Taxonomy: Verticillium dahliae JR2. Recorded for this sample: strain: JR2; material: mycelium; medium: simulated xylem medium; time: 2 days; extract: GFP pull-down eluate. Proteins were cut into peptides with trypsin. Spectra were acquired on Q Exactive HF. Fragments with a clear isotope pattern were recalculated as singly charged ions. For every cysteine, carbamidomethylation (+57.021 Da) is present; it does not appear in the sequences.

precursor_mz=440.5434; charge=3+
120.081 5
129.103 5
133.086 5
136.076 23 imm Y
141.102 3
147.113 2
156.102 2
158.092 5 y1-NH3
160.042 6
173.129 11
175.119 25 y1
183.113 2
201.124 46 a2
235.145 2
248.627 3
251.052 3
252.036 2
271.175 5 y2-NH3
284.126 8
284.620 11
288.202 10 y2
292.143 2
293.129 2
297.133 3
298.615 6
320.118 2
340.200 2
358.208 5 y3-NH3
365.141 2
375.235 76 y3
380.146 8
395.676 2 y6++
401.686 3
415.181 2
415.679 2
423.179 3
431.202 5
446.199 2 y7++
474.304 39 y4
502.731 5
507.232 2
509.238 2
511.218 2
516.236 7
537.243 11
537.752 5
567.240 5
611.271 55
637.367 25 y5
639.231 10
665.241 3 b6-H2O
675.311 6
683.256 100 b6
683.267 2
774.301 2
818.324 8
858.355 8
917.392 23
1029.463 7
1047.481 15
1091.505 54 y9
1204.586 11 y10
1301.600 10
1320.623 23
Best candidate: DISLTDYVSLR + a calcium ion in place of two protons (+37.947 Da) (site open) 90%
Protein: Small ribosomal subunit protein uS7 domain-containing protein (BJF96_g4086, A0A2J8ECA0)
Protein's organism: Verticillium dahliae
Observed mass: 1318.608 Da